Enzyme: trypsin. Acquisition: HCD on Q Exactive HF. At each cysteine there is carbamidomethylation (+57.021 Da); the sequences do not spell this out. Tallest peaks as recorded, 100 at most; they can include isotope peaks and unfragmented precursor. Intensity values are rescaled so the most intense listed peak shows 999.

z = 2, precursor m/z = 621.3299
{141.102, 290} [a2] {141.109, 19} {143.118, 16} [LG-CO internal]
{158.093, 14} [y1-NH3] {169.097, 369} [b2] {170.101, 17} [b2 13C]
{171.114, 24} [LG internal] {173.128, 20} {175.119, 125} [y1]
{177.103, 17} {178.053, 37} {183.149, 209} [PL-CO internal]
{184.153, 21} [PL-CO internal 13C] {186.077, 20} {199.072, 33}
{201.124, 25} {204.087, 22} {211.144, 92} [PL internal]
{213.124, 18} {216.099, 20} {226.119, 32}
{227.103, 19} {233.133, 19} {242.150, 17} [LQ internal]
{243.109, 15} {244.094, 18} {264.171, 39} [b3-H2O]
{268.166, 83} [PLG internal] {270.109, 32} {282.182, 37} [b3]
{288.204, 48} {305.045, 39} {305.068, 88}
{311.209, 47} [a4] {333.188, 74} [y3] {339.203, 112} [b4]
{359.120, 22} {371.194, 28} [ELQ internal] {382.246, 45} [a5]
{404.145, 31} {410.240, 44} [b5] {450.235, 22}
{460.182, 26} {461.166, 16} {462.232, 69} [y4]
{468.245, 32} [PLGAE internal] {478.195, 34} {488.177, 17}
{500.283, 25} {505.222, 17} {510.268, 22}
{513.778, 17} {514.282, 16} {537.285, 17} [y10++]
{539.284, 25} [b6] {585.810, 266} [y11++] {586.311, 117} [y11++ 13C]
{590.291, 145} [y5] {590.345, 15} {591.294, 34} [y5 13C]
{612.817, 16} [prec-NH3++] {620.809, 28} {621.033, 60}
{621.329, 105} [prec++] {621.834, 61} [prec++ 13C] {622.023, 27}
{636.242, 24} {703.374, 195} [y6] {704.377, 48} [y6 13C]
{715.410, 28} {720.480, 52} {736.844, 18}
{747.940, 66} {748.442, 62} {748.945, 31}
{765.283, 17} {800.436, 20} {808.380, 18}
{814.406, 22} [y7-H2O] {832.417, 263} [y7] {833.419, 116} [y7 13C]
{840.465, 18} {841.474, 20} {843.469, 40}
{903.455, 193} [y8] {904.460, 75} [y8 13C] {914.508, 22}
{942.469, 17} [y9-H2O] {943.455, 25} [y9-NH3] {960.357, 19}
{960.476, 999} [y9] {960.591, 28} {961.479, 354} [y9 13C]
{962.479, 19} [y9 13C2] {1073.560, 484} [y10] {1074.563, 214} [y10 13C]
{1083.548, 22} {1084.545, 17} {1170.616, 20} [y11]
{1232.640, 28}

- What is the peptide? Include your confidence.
  1. APLGAELQESAR [0.99]

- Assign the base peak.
  That's y9 at m/z 960.476, in other words the last 9 residues (GAELQESAR), charge 1+.

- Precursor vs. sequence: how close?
  The theoretical m/z is 621.3279, which gives an error of +3.3 ppm.

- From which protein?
  Apolipoprotein A-I (Apoa1, Q00623), residues 143 to 154.

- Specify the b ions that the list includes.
  b2, b3, b4, b5 and b6.